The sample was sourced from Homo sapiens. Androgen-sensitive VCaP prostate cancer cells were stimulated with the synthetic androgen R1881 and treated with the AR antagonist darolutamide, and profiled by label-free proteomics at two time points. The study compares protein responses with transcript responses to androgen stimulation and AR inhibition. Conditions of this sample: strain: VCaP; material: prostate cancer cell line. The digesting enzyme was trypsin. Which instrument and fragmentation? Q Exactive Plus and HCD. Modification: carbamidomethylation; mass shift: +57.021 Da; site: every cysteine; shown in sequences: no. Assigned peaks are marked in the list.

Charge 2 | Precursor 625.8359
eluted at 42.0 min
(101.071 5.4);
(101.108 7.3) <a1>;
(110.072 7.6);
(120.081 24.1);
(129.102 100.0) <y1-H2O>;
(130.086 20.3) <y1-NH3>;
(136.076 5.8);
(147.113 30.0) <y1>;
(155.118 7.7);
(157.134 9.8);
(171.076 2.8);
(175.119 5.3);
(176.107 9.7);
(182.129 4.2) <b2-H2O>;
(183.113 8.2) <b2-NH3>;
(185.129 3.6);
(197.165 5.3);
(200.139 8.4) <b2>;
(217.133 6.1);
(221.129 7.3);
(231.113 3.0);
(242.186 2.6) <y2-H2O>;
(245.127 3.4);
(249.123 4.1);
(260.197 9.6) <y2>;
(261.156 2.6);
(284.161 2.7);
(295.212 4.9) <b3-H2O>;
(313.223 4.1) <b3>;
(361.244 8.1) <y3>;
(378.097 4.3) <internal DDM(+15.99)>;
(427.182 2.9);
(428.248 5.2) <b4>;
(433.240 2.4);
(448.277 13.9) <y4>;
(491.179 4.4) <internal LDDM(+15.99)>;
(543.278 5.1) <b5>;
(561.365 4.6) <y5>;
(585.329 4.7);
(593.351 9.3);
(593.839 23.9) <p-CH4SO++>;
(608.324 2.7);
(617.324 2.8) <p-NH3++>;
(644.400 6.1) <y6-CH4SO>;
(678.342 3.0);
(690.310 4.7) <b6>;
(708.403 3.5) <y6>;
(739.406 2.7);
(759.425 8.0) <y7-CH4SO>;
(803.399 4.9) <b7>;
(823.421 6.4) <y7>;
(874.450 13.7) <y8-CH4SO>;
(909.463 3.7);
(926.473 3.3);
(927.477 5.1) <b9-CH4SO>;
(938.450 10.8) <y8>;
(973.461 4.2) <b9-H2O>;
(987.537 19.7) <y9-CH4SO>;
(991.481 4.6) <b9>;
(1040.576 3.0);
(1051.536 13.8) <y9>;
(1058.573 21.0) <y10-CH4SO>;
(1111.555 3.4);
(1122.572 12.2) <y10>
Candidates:
* KALDDM(+15.99)ISTLK (0.99)
Modifications: oxidation on M6
Formula: C53H95N13O19S
Mass error: -1.2 ppm
Matched intensity: 72%
Bonds covered: 10 of 10
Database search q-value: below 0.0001
From protein: T-complex protein 1 subunit gamma (CCT3, P49368)
Protein positions: 128-138